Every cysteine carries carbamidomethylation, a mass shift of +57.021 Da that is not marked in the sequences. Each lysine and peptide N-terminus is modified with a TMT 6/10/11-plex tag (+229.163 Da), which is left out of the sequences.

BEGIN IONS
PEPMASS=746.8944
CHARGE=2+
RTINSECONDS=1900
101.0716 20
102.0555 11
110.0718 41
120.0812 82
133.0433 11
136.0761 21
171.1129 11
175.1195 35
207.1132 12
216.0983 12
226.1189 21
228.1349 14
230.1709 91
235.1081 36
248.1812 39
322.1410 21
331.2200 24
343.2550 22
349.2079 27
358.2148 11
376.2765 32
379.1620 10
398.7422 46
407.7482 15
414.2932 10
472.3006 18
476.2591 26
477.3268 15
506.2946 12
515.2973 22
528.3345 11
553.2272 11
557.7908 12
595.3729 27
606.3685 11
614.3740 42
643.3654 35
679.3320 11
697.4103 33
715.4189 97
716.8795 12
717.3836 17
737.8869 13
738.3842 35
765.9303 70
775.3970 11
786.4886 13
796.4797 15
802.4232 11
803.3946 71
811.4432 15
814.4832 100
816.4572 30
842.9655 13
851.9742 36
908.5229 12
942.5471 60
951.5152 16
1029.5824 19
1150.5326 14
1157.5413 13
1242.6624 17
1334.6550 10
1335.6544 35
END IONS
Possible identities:
#1 LEENVHYFGR - very high, 99%
Modified residues: only the fixed ones; Theoretical neutral mass: 1491.7673 Da; Precursor error: +4.6 ppm; Share of listed intensity explained: 26%; Bonds covered: 6 of 9; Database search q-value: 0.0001; Observed mass: 1491.774 Da; Stretches of unproven order: E3-V5, F8-G9
Peak labels:
| m/z | ion |
|---|---|
| 230.1709 | tag ion |
| 120.0812 | imm F |
| 110.0718 | imm H |
| 175.1195 | y1 |
| 738.3842 | precursor-NH3(2+) |
| 476.2591 | b6(2+) |
| 343.2550 | b1 |
| 136.0761 | imm Y |
| 472.3006 | b2 |
| 951.5152 | b6 |
| 1150.5326 | y9 |
| 737.8869 | precursor-H2O(2+) |
| 557.7908 | b7(2+) |
| 679.3320 | y5 |
| 102.0555 | imm E |

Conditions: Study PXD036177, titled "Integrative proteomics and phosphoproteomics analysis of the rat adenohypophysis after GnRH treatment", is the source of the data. The sample was taken from Rattus norvegicus. Recorded for this sample: material: adenohypophysis; multiplexed conditions: negative control and GnRH (gonadorelin) treated. Enzyme used for proteolysis: trypsin. Mass spectrometer Q Exactive HF, fragmentation HCD.